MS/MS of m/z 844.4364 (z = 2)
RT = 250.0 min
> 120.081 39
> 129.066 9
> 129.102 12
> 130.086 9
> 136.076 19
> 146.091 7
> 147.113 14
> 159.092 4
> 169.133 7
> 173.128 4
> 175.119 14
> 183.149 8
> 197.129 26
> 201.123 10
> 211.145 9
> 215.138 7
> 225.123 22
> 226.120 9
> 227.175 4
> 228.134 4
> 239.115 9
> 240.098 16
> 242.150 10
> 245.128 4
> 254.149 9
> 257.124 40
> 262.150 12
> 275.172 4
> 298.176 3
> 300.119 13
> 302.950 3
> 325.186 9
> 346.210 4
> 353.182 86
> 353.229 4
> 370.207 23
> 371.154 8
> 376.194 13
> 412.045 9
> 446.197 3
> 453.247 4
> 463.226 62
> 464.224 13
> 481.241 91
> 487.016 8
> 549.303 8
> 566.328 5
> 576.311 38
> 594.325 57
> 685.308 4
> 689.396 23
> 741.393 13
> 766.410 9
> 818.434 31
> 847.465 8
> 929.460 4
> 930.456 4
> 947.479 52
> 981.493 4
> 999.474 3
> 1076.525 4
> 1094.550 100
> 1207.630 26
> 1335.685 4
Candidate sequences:
#1 (pyro)-QIQQLFEEILSNSR: 99%
Theoretical neutral mass: 1686.8577 Da | Bond coverage: 12 of 13 | Source protein: F-box only protein 33 (FBXO33, Q7Z6M2) | Measured neutral mass: 1686.858 Da | Residues whose order the peaks leave open: Q1-I2
Explained peaks:
120.081: Imm-F
173.128: internal LS-CO
175.119: y1
197.129: a2
201.123: internal LS
225.123: b2
227.175: internal IL
242.150: internal IQ
257.124: internal QQ
262.150: y2
325.186: a3
353.182: b3
370.207: internal IQQ
376.194: y3
446.197: y4-NH3
453.247: a4
463.226: y4
481.241: b4
566.328: a5
576.311: y5
594.325: b5
689.396: y6
741.393: b6
818.434: y7
929.460: y8-H2O
930.456: y8-NH3
947.479: y8
999.474: b8
1094.550: y9
1207.630: y10
1335.685: y11

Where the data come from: Taxonomy: Homo sapiens. The sample: material: cell line; strain: JHOS2. Digestion protease: trypsin. Method used for fragmentation: HCD.